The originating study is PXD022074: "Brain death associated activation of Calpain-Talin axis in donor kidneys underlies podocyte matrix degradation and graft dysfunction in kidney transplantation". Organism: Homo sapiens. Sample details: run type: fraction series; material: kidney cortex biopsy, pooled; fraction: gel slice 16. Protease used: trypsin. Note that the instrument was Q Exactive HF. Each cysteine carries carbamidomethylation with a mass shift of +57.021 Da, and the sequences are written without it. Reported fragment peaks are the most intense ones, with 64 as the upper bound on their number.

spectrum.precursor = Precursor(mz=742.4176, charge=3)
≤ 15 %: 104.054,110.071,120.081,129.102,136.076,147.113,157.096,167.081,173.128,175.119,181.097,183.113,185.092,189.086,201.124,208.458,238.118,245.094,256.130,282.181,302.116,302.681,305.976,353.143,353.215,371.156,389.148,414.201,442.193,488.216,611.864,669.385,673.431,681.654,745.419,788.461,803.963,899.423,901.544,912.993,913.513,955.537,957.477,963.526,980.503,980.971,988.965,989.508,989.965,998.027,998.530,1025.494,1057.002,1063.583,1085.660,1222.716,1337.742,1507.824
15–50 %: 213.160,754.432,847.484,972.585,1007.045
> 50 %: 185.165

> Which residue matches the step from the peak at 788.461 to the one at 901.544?
The distance between the peaks is 113.083, which fits the residue mass of leucine or isoleucine (L/I), 113.084.

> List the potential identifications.
VISTMSVGIDHLALDEIKKR
Reliability: 99%

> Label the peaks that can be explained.
a2 (185.17) | b2 (213.16) | y18^2 (1007.05) | y15^2 (847.48) | y8 (972.59) | y13^2 (754.43) | y1 (175.12) | internal VG-CO (129.10) | y16^2 (912.99) | y10 (1222.72) | y5 (673.43) | y14^2 (803.96) | y18-NH3^2 (998.53) | y11 (1337.74) | y10^2 (611.86) | y17^2 (963.53) | y9 (1085.66) | imm(H) (110.07) | internal IS-H2O (183.11) | y7 (901.54) | y11^2 (669.39) | y19^2 (1063.58) | y13-H2O^2 (745.42) | y18-H2O^2 (998.03) | internal VG (157.10) | imm(M) (104.05) | y6 (788.46) | internal IS-CO (173.13) | internal IS (201.12) | b3-H2O (282.18) | internal ST (189.09)